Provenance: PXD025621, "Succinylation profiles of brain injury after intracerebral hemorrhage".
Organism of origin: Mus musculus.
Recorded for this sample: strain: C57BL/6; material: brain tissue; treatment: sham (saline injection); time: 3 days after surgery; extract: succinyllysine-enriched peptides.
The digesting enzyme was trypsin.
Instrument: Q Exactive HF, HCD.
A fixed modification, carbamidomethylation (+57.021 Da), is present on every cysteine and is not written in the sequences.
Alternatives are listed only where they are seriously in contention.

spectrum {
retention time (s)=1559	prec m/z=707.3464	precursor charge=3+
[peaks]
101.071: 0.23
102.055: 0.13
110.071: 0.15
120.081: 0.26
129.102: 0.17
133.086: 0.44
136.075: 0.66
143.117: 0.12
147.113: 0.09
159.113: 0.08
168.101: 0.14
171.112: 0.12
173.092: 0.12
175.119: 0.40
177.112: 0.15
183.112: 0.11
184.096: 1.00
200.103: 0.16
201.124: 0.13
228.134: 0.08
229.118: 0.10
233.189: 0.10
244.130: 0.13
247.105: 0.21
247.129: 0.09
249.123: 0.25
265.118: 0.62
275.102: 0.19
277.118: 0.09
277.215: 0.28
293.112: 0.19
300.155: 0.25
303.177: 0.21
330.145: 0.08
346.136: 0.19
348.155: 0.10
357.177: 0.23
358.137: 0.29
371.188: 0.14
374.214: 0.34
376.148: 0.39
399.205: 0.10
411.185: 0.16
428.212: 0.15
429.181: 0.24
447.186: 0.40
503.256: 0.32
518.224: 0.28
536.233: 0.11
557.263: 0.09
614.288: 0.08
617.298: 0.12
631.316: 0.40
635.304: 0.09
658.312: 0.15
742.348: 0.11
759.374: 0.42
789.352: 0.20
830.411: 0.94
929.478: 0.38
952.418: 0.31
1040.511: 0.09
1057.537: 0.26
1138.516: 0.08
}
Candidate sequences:
1) EYTAAVEAK[Succinyl]QVAQQEAQR, very strong
Molecular formula: C89H142N26O34
Monoisotopic mass: 2119.0182 Da
Precursor error: -0.4 ppm
Explained intensity: 62%
Bond coverage: 12 of 17
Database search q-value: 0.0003
Precursor neutral mass: 2119.017 Da
Annotated peaks: 101.071 Imm-Q; 102.055 a1; 136.075 Imm-Y; 143.117 int. AV-28; 171.112 int. AV; 173.092 int. TA; 175.119 y1; 200.103 int. AQ; 201.124 int. VE-28; 228.134 int. QV; 229.118 int. VE; 244.130 int. TAA; 265.118 a2; 275.102 b2-18; 293.112 b2; 300.155 int. AK[Succinyl]; 303.177 y2; 357.177 int. K[Succinyl]Q; 371.188 y6-18^2; 374.214 y3; 376.148 b3-18; 428.212 int. AK[Succinyl]Q; 447.186 b4-18; 503.256 y4; 518.224 b5-18; 536.233 b5; 614.288 y5-17; 617.298 b6-18; 631.316 y5; 635.304 b6; 742.348 y6-17; 759.374 y6; 830.411 y7; 929.478 y8; 1040.511 y9-17; 1057.537 y9